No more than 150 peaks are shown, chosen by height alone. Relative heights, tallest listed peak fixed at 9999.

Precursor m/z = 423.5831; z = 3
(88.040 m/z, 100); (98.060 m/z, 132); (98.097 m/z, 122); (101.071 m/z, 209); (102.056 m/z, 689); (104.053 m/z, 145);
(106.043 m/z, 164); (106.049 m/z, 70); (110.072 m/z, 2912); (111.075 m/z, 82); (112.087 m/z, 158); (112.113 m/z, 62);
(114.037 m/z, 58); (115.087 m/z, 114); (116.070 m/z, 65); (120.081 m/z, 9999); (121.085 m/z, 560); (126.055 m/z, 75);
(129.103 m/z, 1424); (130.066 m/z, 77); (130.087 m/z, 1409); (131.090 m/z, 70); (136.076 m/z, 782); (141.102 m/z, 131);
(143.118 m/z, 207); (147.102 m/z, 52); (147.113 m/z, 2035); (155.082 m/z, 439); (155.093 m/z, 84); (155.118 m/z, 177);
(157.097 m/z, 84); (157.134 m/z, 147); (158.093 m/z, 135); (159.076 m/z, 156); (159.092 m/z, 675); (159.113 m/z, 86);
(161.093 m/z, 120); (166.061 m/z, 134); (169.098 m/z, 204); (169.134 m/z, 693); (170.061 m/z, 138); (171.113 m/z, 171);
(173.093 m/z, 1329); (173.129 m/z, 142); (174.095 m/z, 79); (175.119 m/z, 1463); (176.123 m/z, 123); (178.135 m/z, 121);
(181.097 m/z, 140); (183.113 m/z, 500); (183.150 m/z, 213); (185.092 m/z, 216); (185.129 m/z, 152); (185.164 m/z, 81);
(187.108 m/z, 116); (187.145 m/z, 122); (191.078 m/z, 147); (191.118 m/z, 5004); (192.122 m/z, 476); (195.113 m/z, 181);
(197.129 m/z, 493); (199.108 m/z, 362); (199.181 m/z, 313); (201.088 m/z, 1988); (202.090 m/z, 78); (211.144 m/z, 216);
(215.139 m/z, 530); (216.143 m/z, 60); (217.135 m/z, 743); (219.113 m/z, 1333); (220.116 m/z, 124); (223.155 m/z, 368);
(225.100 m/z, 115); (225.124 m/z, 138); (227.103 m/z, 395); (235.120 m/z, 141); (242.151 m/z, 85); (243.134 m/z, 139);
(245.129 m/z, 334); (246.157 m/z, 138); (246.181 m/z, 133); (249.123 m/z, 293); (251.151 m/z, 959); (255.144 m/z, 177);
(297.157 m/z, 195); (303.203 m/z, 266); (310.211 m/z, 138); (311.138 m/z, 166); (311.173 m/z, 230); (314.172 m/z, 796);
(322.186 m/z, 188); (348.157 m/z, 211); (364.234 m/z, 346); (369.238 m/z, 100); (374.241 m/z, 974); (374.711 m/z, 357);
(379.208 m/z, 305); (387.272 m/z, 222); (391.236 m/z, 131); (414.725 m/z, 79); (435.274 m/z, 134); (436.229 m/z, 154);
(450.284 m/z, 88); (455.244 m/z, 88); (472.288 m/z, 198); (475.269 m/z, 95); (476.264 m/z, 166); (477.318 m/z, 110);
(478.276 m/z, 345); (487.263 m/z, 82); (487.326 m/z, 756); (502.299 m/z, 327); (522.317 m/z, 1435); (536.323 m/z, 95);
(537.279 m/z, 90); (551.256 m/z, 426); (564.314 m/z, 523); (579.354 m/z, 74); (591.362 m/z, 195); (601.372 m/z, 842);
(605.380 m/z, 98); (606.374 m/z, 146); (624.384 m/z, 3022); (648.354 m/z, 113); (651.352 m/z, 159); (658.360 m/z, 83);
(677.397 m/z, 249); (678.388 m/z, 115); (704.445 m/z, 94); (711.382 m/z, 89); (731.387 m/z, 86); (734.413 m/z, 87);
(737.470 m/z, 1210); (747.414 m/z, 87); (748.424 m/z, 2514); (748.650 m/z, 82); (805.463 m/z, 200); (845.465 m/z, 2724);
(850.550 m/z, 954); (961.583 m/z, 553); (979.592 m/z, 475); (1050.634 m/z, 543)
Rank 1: AFAELLHIAGVK (confident, 99%)
Mods: none | Chemical formula: C60H97N15O15 | Calculated mass: 1267.7289 Da | Precursor mass error: -1.1 ppm | Bond coverage: 10 of 11 | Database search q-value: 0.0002 | Protein: Succinate dehydrogenase/fumarate reductase iron-sulfur subunit (SRIMR7_20700, A0ABY3Z488) | Position in protein: 498-509 | Organism: Streptomyces rimosus | Measured neutral mass: 1267.727 Da | Residues whose order the peaks leave open: A1-F2
Matched peaks:
147.113 y1
246.181 y2
303.203 y3
374.241 y4
487.326 y5
624.384 y6
737.470 y7
369.238 y7++
850.550 y8
979.592 y9
1050.634 y10
219.113 b2
129.103 y1-H2O
130.087 y1-NH3
961.583 y9-H2O
191.118 a2
157.097 int GV
157.134 int IA-CO
173.093 int AE-CO
185.129 int IA
201.088 int AE
215.139 int EL-CO
223.155 int LH-CO
225.124 int EL-H2O
242.151 int IAG
243.134 int EL
251.151 int LH
314.172 int AEL
322.186 int HIA
348.157 int FAE
364.234 int LLH
379.208 int HIAG
435.274 int LHIA
477.318 int LLHI
102.056 imm(E)
110.072 imm(H)
120.081 imm(F)
111.075 imm(H) isotope
121.085 imm(F) isotope
131.090 y1-NH3 isotope
174.095 int AE-CO isotope
192.122 a2 isotope
202.090 int AE isotope
216.143 int EL-CO isotope
220.116 b2 isotope

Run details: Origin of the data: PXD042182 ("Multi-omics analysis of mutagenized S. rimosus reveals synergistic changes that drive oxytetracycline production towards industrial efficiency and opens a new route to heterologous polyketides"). The sample was sourced from Streptomyces rimosus subsp. rimosus. Conditions of this sample: material: cells. Protease: trypsin. The instrument in this experiment was Q Exactive HF. Fragment m/z values are singly charged equivalents where a charge could be assigned, and as recorded otherwise.